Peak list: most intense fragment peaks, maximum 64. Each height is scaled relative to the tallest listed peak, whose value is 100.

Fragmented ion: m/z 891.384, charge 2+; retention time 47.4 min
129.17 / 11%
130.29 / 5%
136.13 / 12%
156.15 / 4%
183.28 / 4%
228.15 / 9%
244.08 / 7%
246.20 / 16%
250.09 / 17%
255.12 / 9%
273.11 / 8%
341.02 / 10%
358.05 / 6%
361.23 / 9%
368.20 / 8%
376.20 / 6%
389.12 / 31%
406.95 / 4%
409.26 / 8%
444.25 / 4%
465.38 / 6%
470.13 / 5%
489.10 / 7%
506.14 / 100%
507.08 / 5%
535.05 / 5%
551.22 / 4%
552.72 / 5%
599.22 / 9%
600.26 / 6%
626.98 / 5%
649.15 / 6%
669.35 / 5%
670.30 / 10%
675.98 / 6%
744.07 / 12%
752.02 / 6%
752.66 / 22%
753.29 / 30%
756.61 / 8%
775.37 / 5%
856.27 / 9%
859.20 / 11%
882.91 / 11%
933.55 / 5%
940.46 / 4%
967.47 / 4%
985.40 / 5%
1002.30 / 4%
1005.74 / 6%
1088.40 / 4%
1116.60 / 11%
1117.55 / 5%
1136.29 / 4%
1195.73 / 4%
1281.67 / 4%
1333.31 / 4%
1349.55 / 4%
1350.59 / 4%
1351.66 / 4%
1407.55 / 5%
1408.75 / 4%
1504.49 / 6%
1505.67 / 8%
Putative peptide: NYPGAYMEWAEKEGH (99%)
Formula: C80H108N20O25S; Monoisotopic mass: 1780.7515 Da; Intensity explained: 30%; Backbone bonds with an ion: 10 of 14; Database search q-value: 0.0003; Measured neutral mass: 1780.753 Da; Stretches of unproven order: N1-Y2, A5-Y6, K12-G14
Annotated peaks: 156.15 (y1); 470.13 (y4); 599.22 (y5); 670.30 (y6); 856.27 (y7); 985.40 (y8); 1116.60 (y9); 1350.59 (y11); 675.98 (y11(2+)); 1407.55 (y12); 1504.49 (y13); 753.29 (y13(2+)); 967.47 (y8-H2O); 744.07 (y13-H2O(2+)); 358.05 (b3-NH3); 649.15 (b6-NH3); 250.09 (a2); 136.13 (immonium Y); 1117.55 (y9+i); 1351.66 (y11+i); 1408.75 (y12+i)

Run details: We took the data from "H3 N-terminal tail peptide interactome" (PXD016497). Sample origin: Xenopus laevis. Sample details: material: egg extract; extract: biotinylated H3.3 N-terminal tail peptide pull-down, streptavidin beads. Peptides were produced with trypsin as the protease. The peptide ions were fragmented by HCD; the mass spectrometer was Orbitrap Fusion. Low-resolution MS/MS; allow 0.5 m/z on fragment masses.